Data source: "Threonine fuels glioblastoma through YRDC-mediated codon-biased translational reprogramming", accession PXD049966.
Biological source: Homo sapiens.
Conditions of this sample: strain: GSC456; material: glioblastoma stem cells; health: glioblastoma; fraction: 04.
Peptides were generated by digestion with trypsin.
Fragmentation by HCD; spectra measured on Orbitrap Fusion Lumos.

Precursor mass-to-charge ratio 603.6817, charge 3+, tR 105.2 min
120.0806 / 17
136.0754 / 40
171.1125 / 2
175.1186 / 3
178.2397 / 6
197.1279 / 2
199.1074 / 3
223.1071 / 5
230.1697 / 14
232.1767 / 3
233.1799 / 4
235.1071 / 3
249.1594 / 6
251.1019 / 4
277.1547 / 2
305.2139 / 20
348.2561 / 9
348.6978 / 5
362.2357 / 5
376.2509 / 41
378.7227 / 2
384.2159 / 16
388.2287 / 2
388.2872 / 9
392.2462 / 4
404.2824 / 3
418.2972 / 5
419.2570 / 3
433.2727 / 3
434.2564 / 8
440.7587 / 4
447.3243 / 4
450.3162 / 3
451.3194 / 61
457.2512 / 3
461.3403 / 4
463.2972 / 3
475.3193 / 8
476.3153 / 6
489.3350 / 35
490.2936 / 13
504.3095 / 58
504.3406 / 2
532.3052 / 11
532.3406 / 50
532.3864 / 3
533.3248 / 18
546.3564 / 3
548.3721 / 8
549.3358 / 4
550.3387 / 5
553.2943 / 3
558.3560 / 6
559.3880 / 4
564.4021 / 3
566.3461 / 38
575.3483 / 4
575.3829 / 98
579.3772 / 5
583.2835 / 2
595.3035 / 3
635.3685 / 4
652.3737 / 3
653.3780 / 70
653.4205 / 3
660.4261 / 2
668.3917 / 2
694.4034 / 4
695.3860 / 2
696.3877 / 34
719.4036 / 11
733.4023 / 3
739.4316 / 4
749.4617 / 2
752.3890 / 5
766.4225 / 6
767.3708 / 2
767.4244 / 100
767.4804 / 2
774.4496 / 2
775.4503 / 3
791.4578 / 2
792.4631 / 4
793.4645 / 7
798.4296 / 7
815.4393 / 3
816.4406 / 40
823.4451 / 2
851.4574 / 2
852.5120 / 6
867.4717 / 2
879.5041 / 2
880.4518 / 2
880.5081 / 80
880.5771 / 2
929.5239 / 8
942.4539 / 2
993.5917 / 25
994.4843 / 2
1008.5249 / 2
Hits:
  [TMTpro]-EVYALLYSDK[TMTpro] [99%]
Precursor error: +0.9 ppm | Matched intensity: 49% | Bonds covered: 9 of 9 | Protein: DNA methyltransferase 1-associated protein 1 (DMAP1, Q9NPF5) | Order taken from the database: none
Fragment matches: imm Y at 136.0754 | int YS-CO at 223.1071 | int YA at 235.1071 | int LY-CO at 249.1594 | int YS at 251.1019 | int LY at 277.1547 | tag ion at 305.2139 | b1 at 434.2564 | y1 at 451.3194 | b2 at 533.3248 | y2 at 566.3461 | y3-H2O at 635.3685 | y3 at 653.3780 | a3 at 668.3917 | b3 at 696.3877 | a4 at 739.4316 | b4 at 767.4244 | y4-H2O at 798.4296 | y4 at 816.4406 | a5 at 852.5120 | b5 at 880.5081 | y5 at 929.5239 | b6 at 993.5917